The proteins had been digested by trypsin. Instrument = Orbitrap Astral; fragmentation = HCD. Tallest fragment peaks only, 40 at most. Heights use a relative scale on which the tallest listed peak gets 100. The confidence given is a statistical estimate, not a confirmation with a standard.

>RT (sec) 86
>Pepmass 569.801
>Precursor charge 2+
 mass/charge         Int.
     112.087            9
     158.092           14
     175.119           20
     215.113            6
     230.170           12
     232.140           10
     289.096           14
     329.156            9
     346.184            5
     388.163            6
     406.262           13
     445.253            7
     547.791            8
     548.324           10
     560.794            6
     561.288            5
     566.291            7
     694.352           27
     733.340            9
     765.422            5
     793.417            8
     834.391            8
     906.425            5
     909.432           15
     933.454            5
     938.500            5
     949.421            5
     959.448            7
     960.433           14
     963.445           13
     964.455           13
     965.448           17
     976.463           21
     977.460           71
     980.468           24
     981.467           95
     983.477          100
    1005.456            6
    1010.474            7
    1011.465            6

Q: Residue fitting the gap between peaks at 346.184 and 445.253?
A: The residue mass of valine (V) is 99.068, which matches the gap of 99.069.

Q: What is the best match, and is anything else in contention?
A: [+304.2071]-TC[+57.0215]QVNGR
Est. probability: 0.99

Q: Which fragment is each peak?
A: 694.352 [b3], 175.119 [y1], 158.092 [y1-NH3], 406.262 [b1], 232.140 [y2], 733.340 [y6], 329.156 [y3-NH3], 112.087 [immonium R-NH3], 793.417 [b4], 566.291 [b2], 445.253 [y4], 560.794 [precursor-H2O++], 215.113 [y2-NH3], 388.163 [internal-C[+57.0215]QV], 561.288 [precursor-NH3++], 346.184 [y3], 765.422 [a4]

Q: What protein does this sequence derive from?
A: Complement factor B (CFB, P00751), residues 144 to 150.